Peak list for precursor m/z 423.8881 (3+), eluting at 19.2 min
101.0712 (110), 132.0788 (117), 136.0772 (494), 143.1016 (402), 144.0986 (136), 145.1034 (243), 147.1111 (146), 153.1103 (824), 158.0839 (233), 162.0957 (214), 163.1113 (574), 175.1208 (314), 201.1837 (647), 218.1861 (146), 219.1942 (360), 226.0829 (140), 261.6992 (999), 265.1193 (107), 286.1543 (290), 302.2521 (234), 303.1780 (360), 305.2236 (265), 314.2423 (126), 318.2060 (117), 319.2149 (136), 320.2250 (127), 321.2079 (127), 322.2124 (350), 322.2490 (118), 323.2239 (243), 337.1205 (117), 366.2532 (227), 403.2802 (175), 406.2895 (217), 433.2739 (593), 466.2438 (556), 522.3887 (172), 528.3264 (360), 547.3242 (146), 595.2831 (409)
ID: [iTRAQ8plex]-QNQEYQR, 0.99
Molecular formula: C46[13C]7H84N17[15N]O18; Monoisotopic mass: 1268.6416 Da; Error: +0.7 ppm; Matched intensity: 28%; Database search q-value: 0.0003; Neutral mass: 1268.642 Da; Stretches of unproven order: none
Interpreted peaks: 101.0712 = Imm-Q; 136.0772 = Imm-Y; 175.1208 = y1; 286.1543 = y2-NH3; 303.1780 = y2; 433.2739 = b1; 466.2438 = y3; 547.3242 = b2; 595.2831 = y4

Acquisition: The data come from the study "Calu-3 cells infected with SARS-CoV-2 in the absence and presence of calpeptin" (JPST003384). Sample species: Homo sapiens. Sample conditions: strain: Calu-3; material: cells. The proteins had been digested by trypsin. The peptides were measured on TripleTOF 5600.